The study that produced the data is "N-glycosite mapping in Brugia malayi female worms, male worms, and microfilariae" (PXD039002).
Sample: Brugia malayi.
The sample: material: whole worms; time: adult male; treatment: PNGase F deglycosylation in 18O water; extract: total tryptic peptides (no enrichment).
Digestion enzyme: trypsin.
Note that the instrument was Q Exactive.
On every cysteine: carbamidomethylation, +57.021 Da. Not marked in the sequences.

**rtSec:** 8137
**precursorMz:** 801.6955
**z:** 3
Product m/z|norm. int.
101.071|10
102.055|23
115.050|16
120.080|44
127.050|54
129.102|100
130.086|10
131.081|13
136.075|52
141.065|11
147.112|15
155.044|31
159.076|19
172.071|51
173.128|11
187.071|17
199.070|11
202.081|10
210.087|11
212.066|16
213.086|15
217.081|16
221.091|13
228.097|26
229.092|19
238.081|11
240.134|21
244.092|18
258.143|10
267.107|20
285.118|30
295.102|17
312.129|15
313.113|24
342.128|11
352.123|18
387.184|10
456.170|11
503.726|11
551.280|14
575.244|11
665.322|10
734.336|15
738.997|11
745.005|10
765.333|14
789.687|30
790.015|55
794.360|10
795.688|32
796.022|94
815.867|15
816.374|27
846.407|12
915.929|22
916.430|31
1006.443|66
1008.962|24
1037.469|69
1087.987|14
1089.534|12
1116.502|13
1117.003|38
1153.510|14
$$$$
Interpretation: GNGTGGESIYGEKFPDENFQEK (very strong)
Modified residues: none | Cleavages seen: 13 of 21 | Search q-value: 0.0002 | Neutral mass: 2402.065 Da | Residues whose order the peaks leave open: G1-N2, G6-E7, S8-I9, G11-K13, P15-D16, F19-E21
Annotated peaks:
| m/z | ion |
|---|---|
| 101.071 | immonium Q |
| 102.055 | immonium E |
| 115.050 | int. GG |
| 120.080 | immonium F |
| 129.102 | y1-H2O |
| 130.086 | y1-NH3 |
| 131.081 | int. GT-CO |
| 136.075 | immonium Y |
| 141.065 | int. GT-H2O |
| 147.112 | y1 |
| 155.044 | b2-NH3 |
| 159.076 | int. GT |
| 172.071 | b2 |
| 187.071 | int. GE |
| 199.070 | int. ES-H2O |
| 212.066 | b3-NH3 |
| 213.086 | int. PD |
| 217.081 | int. ES |
| 221.091 | int. YG |
| 229.092 | b3 |
| 244.092 | int. EN |
| 258.143 | y2-H2O |
| 312.129 | b4-H2O |
| 313.113 | b4-NH3 |
| 342.128 | int. PDE |
| 387.184 | y3-NH3 |
| 456.170 | int. PDEN |
| 503.726 | y8++ |
| 551.280 | y4 |
| 665.322 | y5 |
| 734.336 | y12++ |
| 794.360 | y6 |
| 795.688 | parent-H2O+++ |
| 796.022 | parent-NH3+++ |
| 815.867 | y13++ |
| 816.374 | y13++ iso1 |
| 915.929 | y15++ |
| 916.430 | y15++ iso1 |
| 1006.443 | y8 |
| 1008.962 | y17++ |
| 1037.469 | y18++ |
| 1087.987 | y19++ |
| 1116.502 | y20++ |
| 1153.510 | y9 |